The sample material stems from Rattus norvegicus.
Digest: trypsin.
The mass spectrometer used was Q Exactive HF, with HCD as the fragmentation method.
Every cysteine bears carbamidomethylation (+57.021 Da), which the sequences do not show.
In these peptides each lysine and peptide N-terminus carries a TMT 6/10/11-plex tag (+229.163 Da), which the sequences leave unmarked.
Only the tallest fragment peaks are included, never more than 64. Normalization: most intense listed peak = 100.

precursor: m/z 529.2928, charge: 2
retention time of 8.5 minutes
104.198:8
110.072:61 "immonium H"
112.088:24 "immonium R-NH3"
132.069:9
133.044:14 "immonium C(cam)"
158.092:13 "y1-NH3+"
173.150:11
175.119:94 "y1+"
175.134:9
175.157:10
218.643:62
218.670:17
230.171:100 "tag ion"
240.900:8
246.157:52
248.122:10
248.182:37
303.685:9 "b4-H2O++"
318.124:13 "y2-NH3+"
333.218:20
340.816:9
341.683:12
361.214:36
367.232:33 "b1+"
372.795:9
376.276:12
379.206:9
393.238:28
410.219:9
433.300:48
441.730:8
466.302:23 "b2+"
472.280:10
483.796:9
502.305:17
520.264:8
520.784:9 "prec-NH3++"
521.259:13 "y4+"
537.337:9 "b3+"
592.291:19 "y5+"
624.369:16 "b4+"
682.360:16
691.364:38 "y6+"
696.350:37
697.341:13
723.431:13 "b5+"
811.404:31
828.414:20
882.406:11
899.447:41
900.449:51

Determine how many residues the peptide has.
Residue count: 7.

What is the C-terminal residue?
It is arginine (R).

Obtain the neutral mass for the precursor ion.
Neutral mass: 1056.571 Da; formula: (m/z − 1.00728) × 2.

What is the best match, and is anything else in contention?
* HVASVCR, near certain

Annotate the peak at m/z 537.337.
The signal at m/z 537.337 is annotated b3+: the first 3 residues (HVA), charge 1+.